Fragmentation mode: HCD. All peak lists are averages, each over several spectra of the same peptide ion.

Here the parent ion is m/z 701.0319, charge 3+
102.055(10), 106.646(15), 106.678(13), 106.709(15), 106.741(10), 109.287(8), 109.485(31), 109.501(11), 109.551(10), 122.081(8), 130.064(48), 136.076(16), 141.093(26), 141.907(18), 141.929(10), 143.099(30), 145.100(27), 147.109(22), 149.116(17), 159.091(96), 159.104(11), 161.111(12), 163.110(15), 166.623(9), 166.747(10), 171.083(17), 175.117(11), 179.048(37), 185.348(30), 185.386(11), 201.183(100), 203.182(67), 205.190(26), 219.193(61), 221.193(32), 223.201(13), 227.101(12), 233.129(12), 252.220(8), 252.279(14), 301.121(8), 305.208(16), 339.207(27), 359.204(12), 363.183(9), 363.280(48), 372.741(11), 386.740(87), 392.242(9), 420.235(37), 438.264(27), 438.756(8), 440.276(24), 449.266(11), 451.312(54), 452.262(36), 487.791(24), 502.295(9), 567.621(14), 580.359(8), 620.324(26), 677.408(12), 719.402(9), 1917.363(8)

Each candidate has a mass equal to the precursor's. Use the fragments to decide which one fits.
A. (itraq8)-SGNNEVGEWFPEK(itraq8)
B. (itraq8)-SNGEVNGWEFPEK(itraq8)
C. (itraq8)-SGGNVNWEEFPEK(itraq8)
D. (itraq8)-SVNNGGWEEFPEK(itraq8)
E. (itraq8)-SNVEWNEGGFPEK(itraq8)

C, namely (itraq8)-SGGNVNWEEFPEK(itraq8). For the b and y ions, the match counts are 6 for A, 5 for B, 8 for C, 6 for D and 5 for E.

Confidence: 0.99
Peak assignments:
102.055,immonium E
159.091,immonium W
305.208,tag ion
339.207,y3^2
392.242,b1
449.266,b2
451.312,y1
580.359,y2
620.324,b4
677.408,y3
719.402,b5